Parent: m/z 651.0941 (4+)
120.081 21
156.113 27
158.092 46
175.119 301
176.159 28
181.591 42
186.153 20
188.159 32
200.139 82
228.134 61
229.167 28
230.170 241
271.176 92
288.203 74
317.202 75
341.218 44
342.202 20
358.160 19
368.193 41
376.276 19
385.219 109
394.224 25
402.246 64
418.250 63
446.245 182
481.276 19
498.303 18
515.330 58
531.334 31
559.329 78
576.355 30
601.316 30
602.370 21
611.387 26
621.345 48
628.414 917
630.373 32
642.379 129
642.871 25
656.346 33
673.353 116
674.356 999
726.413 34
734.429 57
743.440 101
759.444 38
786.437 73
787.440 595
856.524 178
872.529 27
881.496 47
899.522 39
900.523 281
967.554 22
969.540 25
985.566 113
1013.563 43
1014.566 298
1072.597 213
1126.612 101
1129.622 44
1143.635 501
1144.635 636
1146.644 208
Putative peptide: [TMT6plex]-ELSDLLDFSAM[Oxidation]FSPPVSSGK[TMT6plex] (90%)
Formula: C111[13C]8H187N23[15N]2O37S | Calculated monoisotopic mass: 2600.3450 Da | Cleavages seen: 6 of 19 | Taxon: Sus scrofa
Labelled peaks:
ion	m/z
b(4)	674.356
b(5)	787.440
b(6)	900.523
intact tag	230.170
b(3)	559.329
y(6)++	402.246
a(5)	759.444
b(4)-H2O	656.346
a(3)	531.334
a(6)	872.529
imm. F	120.081
int(DLL)	342.202
y(1)	376.276

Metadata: organism=Sus scrofa domesticus. Sample conditions: material: lung tissue; tmt mix: control and hydrogen sulfide inhalation lung samples; fraction: fraction 4. Cleavage enzyme: trypsin. Fragment spectra were generated by HCD and measured on Orbitrap Fusion Lumos.